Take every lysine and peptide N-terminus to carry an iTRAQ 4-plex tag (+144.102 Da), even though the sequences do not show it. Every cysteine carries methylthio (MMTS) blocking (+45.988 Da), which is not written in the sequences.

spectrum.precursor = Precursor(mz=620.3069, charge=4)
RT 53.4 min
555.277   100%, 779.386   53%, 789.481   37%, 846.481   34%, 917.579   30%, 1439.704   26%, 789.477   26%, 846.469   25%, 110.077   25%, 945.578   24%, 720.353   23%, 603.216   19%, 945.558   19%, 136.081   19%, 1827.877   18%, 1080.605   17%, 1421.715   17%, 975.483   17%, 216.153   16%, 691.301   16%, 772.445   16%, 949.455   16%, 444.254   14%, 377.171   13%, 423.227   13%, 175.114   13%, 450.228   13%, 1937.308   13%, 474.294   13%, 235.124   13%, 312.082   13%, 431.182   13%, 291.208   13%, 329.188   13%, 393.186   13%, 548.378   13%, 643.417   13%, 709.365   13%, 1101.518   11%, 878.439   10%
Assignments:
ion	m/z
y1 +R	175.114
y3 +AM[+15.9949]	393.186
b6	846.481
b7 +V	945.558
b11	1439.704
b11++	720.353
y3-CH4SO	329.188
y5-CH4SO	555.277
y8-CH4SO	878.439
y9-CH4SO	975.483
b5-NH3	772.445
b11-H2O	1421.715
Rank 1: GTKVDGVYTDDPVSHPEAM[+15.9949]R
Estimated confidence: probable
Also possible: nothing close
PTMs: oxidation on M19 | Monoisotopic mass: 2477.2100 Da | Precursor mass error: -4.6 ppm | Explained intensity: 37% | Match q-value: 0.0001 | From protein: Uridylate kinase (pyrH, A0A2W1K4Z5) | Precursor neutral mass: 2477.198 Da | Order not shown by the fragments: G1-G6, Y8-D11, P12-E17, A18-M19

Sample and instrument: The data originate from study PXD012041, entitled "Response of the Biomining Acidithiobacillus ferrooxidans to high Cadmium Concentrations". Sample origin: Acidithiobacillus ferrooxidans ATCC 53993. Sample conditions: strain: ATCC 53993; material: cells; itraq mix: control (114), adapted to 100 mM CdSO4 (115), 60 min shock in 75 mM CdSO4 (116). The proteins were cleaved with trypsin. Acquired on TripleTOF 5600.